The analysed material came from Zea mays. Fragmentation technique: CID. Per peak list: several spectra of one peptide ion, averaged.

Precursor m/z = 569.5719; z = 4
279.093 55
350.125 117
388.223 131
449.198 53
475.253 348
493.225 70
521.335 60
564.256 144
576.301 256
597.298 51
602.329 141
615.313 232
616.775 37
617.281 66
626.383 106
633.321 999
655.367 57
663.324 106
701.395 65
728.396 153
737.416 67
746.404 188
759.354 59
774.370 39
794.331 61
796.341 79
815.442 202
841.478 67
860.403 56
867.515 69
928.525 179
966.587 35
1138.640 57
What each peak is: 633.321 y(7)+, 475.253 y(5)+, 576.301 y(6)+, 615.313 y(7)-H2O+, 746.404 y(8)+, 728.396 y(8)-H2O+, 564.256 b(5)+, 388.223 y(4)+, 350.125 internal YDA, 663.324 b(6)+, 493.225 b(4)+, 841.478 y(9)-H2O+, 1138.640 y(12)-H2O+, 860.403 b(8)-H2O+, 279.093 internal YD, 449.198 internal YDAV
Interpretation: TLYDAVQSIKPTVLIGTSGVGR [90%]
Elemental formula: C101H171N27O32
Matched intensity: 69%
Cleavages seen: 8 of 21
Source protein: NADP-dependent malic enzyme, chloroplastic (MOD1, P16243)
Taxon: Zea mays
Stretches of unproven order: T1-D4, Q7-L14, G19-R22